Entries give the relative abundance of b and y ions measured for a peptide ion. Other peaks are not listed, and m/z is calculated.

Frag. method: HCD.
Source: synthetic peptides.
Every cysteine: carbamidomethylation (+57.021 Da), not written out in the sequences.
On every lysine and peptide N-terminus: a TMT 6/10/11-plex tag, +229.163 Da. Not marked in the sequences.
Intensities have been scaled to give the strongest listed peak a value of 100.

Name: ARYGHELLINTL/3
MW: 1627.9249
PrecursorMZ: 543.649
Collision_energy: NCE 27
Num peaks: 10
132.102 10 y1
233.150 22 y2
347.193 3 y3
407.730 1 b5^2
472.251 5 b6^2
528.793 26 b7^2
585.335 92 b8^2
641.877 87 b9^2
698.899 100 b10^2
749.422 21 b11^2

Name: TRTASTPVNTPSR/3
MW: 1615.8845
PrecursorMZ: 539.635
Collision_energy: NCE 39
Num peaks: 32
175.119 70 y1
180.106 3 y3^2
230.629 1 y4^2
244.163 24 b2^2
262.151 3 y2
294.687 13 b3^2
330.206 8 b4^2
331.218 3 b1
359.204 48 y3
373.722 22 b5^2
385.711 52 y7^2
424.245 61 b6^2
436.235 5 y8^2
460.251 30 y4
472.772 20 b7^2
487.319 1 b2
522.306 68 b8^2
574.294 100 y5
579.327 94 b9^2
629.851 36 b10^2
643.844 3 y12^2
659.404 1 b4
673.363 31 y6
678.378 2 b11^2
721.894 14 b12^2
746.436 4 b5
770.416 69 y7
847.484 11 b6
871.463 7 y8
1029.532 4 y10
1130.580 4 y11
1157.648 2 b9

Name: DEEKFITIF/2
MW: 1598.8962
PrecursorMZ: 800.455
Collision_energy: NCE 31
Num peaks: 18
166.086 1 y1
279.170 2 y2
345.197 8 b1
474.240 6 b2
480.774 8 b4^2
554.308 30 b5^2
603.282 7 b3
610.850 62 b6^2
640.370 2 y5
661.374 100 b7^2
717.916 60 b8^2
960.540 2 b4
997.628 5 y6
1107.609 4 b5
1126.671 2 y7
1220.693 5 b6
1255.714 4 y8
1321.740 2 b7

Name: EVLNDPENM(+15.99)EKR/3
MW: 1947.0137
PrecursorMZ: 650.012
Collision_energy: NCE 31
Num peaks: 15
175.119 2 y1
266.692 5 y2^2
331.213 2 y3^2
359.213 6 b1
458.281 5 b2
461.753 5 y5^2
532.377 1 y2
571.365 5 b3
574.800 100 y7^2
685.408 2 b4
745.877 1 y10^2
795.411 1 y11^2
800.435 66 b5
887.458 1 b11^2
1026.531 2 b7

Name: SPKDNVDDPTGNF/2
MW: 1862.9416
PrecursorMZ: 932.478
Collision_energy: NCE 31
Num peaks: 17
317.202 6 b1
535.251 11 y5
550.329 4 b6^2
607.843 28 b7^2
650.278 3 y6
665.356 100 b8^2
713.883 3 b9^2
764.406 8 b10^2
792.917 6 b11^2
849.939 17 b12^2
886.540 8 b4
978.416 1 y9
1000.583 1 b5
1099.651 2 b6
1214.678 5 b7
1329.705 10 b8
1547.754 2 y12

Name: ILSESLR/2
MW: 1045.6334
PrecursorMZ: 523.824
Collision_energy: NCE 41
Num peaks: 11
175.119 100 y1
288.203 9 y2
343.254 46 b1
375.235 36 y3
456.338 32 b2
504.278 4 y4
543.370 29 b3
591.310 15 y5
672.413 59 b4
704.394 36 y6
759.445 45 b5

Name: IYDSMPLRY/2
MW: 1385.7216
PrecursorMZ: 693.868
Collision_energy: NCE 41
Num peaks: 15
182.081 3 y1
338.182 8 y2
343.254 56 b1
506.318 14 b2
548.319 17 y4
603.331 56 b8^2
621.345 98 b3
679.360 5 y5
708.377 100 b4
766.392 86 y6
839.417 51 b5
881.419 26 y7
936.470 6 b6
1044.482 20 y8
1049.554 9 b7

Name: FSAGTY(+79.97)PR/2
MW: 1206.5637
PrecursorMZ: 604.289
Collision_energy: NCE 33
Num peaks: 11
175.119 100 y1
272.172 55 y2
377.239 88 b1
464.271 37 b2
535.308 47 b3
673.271 77 y5
693.377 69 b5
744.308 52 y6
831.340 96 y7
936.407 97 b6
1033.459 27 b7

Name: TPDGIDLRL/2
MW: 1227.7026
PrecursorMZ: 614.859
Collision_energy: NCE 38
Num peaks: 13
288.203 46 y2
331.218 36 b1
401.287 100 y3
516.314 1 y4
543.298 24 b3
549.311 7 b8^2
600.319 9 b4
686.420 22 y6
713.403 5 b5
801.446 1 y7
828.430 47 b6
898.499 14 y8
941.514 2 b7

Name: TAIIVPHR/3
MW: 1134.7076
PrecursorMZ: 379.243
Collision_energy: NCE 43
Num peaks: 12
156.593 2 y2^2
175.119 48 y1
205.119 6 y3^2
312.178 14 y2
331.218 28 b1
402.255 100 b2
403.256 15 y7^2
409.231 41 y3
508.299 5 y4
515.339 48 b3
621.383 1 y5
628.423 4 b4

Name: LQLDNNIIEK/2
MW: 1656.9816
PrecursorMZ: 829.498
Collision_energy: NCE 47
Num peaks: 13
343.254 100 b1
376.276 41 y1
471.313 73 b2
505.318 23 y2
584.397 12 b3
618.402 11 y3
699.424 35 b4
731.486 2 y4
813.467 14 b5
845.529 1 y5
927.510 17 b6
959.572 1 y6
1040.594 2 b7

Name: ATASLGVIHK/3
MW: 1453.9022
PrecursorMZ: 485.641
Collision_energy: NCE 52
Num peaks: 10
257.171 28 y2^2
301.207 40 b1
376.276 100 y1
402.255 50 b2
473.292 63 b3
513.335 32 y2
560.324 98 b4
626.419 4 y3
673.408 19 b5
730.430 31 b6